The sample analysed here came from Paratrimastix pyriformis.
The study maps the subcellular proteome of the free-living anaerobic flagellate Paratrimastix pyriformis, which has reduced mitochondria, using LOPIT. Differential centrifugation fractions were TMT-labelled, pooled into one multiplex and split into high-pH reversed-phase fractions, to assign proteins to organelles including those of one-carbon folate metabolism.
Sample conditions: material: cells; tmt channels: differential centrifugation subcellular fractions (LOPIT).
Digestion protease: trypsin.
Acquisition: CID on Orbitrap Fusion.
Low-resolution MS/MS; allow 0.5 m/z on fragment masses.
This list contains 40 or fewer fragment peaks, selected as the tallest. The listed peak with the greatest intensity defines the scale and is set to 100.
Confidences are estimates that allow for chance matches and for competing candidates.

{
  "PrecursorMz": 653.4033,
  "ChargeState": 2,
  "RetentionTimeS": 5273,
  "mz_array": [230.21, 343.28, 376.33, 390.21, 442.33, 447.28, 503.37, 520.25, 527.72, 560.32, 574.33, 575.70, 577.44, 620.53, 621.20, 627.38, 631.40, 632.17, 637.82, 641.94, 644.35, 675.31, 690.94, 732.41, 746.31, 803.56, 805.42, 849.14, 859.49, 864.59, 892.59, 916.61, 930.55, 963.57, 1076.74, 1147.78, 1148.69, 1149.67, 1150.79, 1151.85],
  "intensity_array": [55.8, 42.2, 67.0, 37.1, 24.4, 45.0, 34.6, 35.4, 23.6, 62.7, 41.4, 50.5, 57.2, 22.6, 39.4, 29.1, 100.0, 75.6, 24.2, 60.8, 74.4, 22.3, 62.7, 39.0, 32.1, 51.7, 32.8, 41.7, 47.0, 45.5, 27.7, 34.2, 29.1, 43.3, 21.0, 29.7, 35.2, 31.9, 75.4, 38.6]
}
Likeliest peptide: [+229.1629]-C[+57.0215]LATALAK[+229.1629]
Reliability: 0.99
Monoisotopic mass: 1304.7892 Da; Precursor error: +2.2 ppm; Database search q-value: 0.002; Species: Paratrimastix pyriformis; Precursor neutral mass: 1304.792 Da; Order taken from the database: none
Ions assigned: y1+ (376.33), b1+ (390.21), y2+ (447.28), b2+ (503.37), y3+ (560.32), b3+ (574.33), y4+ (631.40), precursor-H2O++ (644.35), b4+ (675.31), y5+ (732.41), b5+ (746.31), y6+ (803.56), b6+ (859.49), y7+ (916.61), b7+ (930.55)